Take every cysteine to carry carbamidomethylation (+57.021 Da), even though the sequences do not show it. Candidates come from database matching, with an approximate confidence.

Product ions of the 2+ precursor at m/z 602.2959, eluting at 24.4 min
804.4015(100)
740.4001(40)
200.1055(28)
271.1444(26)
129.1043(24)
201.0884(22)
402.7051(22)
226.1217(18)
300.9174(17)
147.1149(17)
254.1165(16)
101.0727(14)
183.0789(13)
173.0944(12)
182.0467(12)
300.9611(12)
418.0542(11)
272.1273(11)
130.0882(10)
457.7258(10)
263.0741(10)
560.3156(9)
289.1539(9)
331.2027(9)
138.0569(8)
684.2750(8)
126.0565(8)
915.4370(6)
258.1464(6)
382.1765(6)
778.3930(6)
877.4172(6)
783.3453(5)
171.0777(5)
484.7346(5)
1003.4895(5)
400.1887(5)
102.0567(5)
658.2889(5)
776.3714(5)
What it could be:
1. EAAQPM[+15.9949]GNIEK | 90%
PTMs: oxidation on M6; Matched intensity: 77%; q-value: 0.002; Organism: Carnobacterium maltaromaticum
Ion assignments: imm. Q 101.0727 | a1 102.0567 | y1-H2O 129.1043 | y1-NH3 130.0882 | y1 147.1149 | a2 173.0944 | b2-H2O 183.0789 | internal AQ 200.1055 | b2 201.0884 | internal QP 226.1217 | b3-H2O 254.1165 | y2-H2O 258.1464 | internal AAQ 271.1444 | b3 272.1273 | b4-H2O 382.1765 | b4 400.1887 | y7²⁺ 402.7051 | y8-H2O²⁺ 457.7258 | y5 560.3156 | b7-NH3 684.2750 | y7-CH4SO 740.4001 | y7 804.4015 | y8-NH3 915.4370 | y9 1003.4895

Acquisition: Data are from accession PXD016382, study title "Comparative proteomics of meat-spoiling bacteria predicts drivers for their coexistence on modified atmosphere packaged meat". Recorded for this sample: material: bacterial cells; medium: meat simulation medium; time: exponential growth phase. The sample was digested using trypsin. Instrument and fragmentation method: Q Exactive HF-X, HCD.